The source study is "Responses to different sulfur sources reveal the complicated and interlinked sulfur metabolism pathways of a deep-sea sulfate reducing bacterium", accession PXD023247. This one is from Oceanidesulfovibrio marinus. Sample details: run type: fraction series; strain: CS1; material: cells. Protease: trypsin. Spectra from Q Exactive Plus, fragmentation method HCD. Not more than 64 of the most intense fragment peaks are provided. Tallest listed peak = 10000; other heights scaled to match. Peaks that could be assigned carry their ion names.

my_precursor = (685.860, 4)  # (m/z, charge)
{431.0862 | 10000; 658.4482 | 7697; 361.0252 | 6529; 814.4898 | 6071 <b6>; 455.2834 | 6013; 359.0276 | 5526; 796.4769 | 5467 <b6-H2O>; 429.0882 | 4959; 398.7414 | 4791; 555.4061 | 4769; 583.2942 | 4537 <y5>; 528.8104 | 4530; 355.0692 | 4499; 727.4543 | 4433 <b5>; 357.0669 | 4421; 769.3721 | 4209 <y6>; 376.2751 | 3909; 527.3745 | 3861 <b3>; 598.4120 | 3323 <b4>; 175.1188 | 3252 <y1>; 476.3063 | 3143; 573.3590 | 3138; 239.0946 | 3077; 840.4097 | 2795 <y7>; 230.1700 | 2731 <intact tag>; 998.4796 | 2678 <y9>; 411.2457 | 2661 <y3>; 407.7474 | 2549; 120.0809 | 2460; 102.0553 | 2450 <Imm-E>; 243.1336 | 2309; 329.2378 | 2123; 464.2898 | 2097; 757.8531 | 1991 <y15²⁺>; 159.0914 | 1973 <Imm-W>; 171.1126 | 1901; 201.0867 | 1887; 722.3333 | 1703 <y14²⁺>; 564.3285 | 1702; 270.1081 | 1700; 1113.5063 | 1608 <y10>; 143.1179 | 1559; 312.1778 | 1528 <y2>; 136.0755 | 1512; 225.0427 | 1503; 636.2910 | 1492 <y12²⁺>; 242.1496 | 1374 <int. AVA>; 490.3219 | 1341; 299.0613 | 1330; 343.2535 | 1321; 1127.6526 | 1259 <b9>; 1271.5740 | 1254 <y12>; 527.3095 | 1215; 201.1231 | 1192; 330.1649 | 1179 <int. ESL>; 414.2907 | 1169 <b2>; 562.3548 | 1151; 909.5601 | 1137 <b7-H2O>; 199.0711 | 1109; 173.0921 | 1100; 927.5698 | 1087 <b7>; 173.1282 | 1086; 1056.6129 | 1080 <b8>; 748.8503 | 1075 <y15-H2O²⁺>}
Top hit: (tmt)-ALIAESLEAVAATGTDGTAWGDVHR 98%
PTMs: a TMT 6/10/11-plex tag on the N-terminus; Calculated monoisotopic mass: 2739.4031 Da; Bond coverage: 19 of 24; Precursor neutral mass: 2739.411 Da; Order not shown by the fragments: A1-L2, A12-T13, G14-T15, G17-T18, G21-D22